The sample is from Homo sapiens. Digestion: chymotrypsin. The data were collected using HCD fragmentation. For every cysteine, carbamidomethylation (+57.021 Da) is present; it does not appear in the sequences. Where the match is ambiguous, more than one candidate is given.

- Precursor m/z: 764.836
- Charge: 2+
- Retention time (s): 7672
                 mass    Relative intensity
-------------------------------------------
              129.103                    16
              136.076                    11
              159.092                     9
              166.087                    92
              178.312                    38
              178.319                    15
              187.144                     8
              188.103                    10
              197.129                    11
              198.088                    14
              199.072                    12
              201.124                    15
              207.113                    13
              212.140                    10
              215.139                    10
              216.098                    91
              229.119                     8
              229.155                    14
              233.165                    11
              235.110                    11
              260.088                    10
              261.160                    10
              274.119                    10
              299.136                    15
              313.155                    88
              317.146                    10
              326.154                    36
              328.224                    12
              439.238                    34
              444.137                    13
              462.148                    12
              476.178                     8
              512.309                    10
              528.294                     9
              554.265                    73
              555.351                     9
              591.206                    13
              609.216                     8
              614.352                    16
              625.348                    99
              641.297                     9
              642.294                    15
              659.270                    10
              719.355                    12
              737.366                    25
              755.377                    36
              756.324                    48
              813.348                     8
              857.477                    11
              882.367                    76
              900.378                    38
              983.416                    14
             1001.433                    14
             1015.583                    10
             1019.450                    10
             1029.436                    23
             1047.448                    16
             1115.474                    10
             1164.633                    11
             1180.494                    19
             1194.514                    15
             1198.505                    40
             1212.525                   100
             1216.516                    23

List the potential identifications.
NTTPPMLDSDGSFF - 99%

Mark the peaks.
- y1, 166.09
- y2, 313.16
- y6, 659.27
- y10, 1115.47
- y11, 1212.53
- b2, 216.10
- b3, 317.15
- b6, 642.29
- b7, 755.38
- b12, 1216.52
- y11-H2O, 1194.51
- b2-H2O, 198.09
- b2-NH3, 199.07
- b3-H2O, 299.14
- b7-H2O, 737.37
- b12-H2O, 1198.51
- a2, 188.10
- parent-NH3²⁺, 756.32
- LD-CO internal, 201.12
- SF-CO internal, 207.11
- LD internal, 229.12
- SF internal, 235.11
- SDG internal, 260.09
- PPM internal, 326.15
- PPML internal, 439.24
- PPMLD internal, 554.27
- PPMLDS internal, 641.30

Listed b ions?
b2, b3, b6, b7 and b12.

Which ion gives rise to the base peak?
m/z 1212.525, ion y11, the last 11 residues (PPMLDSDGSFF), charge 1+.

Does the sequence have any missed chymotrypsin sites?
2, after L7 and F13.

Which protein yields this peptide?
Immunoglobulin heavy constant gamma 3 (IGHG3, P01860), residues 322 to 335.